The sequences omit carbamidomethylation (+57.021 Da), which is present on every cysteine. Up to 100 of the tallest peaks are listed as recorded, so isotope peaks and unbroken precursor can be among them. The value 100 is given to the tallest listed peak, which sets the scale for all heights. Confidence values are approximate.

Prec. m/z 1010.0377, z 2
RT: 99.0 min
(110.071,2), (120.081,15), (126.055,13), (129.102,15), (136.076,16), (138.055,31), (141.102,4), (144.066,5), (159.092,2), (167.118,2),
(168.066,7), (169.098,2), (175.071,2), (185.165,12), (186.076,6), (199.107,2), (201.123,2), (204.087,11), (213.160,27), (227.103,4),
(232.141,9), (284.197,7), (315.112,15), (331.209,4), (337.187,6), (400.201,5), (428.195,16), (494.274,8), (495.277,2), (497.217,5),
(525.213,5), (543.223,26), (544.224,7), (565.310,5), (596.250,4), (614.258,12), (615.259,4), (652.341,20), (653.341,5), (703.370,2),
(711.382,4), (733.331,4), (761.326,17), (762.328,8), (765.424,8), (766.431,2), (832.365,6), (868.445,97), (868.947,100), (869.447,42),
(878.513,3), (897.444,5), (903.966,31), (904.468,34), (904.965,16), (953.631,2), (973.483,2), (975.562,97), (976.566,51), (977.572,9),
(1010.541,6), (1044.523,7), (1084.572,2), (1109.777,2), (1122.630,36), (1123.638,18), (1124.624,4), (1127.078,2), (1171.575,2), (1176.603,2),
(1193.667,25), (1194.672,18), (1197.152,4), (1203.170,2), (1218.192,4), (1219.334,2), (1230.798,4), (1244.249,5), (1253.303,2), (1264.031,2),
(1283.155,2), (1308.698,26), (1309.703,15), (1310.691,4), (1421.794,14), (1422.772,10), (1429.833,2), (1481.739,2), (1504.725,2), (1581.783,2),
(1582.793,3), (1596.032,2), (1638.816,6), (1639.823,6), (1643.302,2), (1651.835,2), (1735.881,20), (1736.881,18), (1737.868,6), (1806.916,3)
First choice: VLAPGCLDAFPLLSAYVGR [99%]
Modifications: only the fixed ones
Molecular formula: C93H147N23O25S
Calculated monoisotopic mass: 2018.0659 Da
Precursor error: -2.5 ppm
From protein: Glutathione S-transferase P (GSTP1, P09211)
Location: 165-183
Organism: Homo sapiens
Neutral mass: 2018.061 Da
Stretches of unproven order: V1-L2, G5-C6, G18-R19
Fragment ions: 120.081 is imm F, 136.076 is imm Y, 141.102 is internal-AP-CO, 169.098 is internal-AP, 185.165 is a2, 201.123 is internal-LS, 213.160 is b2, 232.141 is y2, 284.197 is b3, 315.112 is internal-PGC, 331.209 is y3, 428.195 is internal-PGCL, 494.274 is y4, 495.277 is y4 M+1, 543.223 is internal-PGCLD, 544.224 is internal-PGCLD M+1, 565.310 is y5, 614.258 is internal-PGCLDA, 615.259 is internal-PGCLDA M+1, 652.341 is y6, 653.341 is y6 M+1, 711.382 is b7, 765.424 is y7, 766.431 is y7 M+1, 868.445 is y16^2, 868.947 is y16^2 M+1, 869.447 is y16^2 M+2, 878.513 is y8, 897.444 is b9, 903.966 is y17^2, 904.468 is y17^2 M+1, 904.965 is y17^2 M+2, 975.562 is y9, 976.566 is y9 M+1, 977.572 is y9 M+2, 1044.523 is b10, 1122.630 is y10, 1123.638 is y10 M+1, 1193.667 is y11, 1194.672 is y11 M+1, 1308.698 is y12, 1309.703 is y12 M+1, 1421.794 is y13, 1638.816 is y15, 1639.823 is y15 M+1, 1735.881 is y16, 1736.881 is y16 M+1, 1806.916 is y17

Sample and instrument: Origin (species): Homo sapiens. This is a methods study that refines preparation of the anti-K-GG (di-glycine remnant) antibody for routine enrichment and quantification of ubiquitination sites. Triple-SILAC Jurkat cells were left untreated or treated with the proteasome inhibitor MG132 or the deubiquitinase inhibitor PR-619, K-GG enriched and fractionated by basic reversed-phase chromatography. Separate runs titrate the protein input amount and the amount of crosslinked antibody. Experimental condition: strain: Jurkat; extract: K-GG peptide immunoprecipitation; method: SILAC triple labelling (light/medium/heavy), basic reversed-phase fractionation; fraction: basic reversed-phase fraction 5. Spectra were acquired by HCD fragmentation.